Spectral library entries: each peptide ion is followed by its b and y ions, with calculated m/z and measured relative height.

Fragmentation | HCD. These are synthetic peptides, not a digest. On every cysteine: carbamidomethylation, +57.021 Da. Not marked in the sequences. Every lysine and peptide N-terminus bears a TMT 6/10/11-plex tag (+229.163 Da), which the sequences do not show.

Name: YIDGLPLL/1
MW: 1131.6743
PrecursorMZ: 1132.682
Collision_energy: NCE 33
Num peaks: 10
245.186 3 y2
342.239 14 y3
393.234 58 b1
455.323 2 y4
506.318 26 b2
621.345 83 b3
678.366 100 b4
791.450 76 b5
888.503 4 b6
1001.587 2 b7

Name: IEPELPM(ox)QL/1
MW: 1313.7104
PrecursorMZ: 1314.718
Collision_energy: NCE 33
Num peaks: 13
260.160 4 y2
343.254 26 b1
407.196 4 y3
472.297 89 b2
504.249 38 y4
569.350 5 b3
617.333 5 y5
698.392 100 b4
811.476 96 b5
843.428 8 y7
908.529 6 b6
1055.564 2 b7
1183.623 2 b8

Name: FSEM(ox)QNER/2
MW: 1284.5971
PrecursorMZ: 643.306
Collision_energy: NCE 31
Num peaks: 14
175.119 100 y1
304.162 10 y2
377.239 50 b1
418.204 7 y3
464.271 22 b2
546.263 12 y4
593.313 74 b3
693.298 20 y5
740.349 24 b4
822.341 5 y6
868.407 19 b5
909.373 30 y7
982.450 14 b6
1111.493 30 b7

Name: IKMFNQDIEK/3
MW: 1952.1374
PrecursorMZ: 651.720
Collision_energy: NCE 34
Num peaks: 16
343.254 11 b1
350.760 11 b2^2
376.276 26 y1
416.280 16 b3^2
489.814 21 b4^2
505.318 32 y2
546.836 21 b5^2
610.865 21 b6^2
618.402 42 y3
668.378 100 b7^2
724.920 11 b8^2
733.429 21 y4
789.442 11 b9^2
805.952 11 y9^2
861.488 5 y5
975.531 5 y6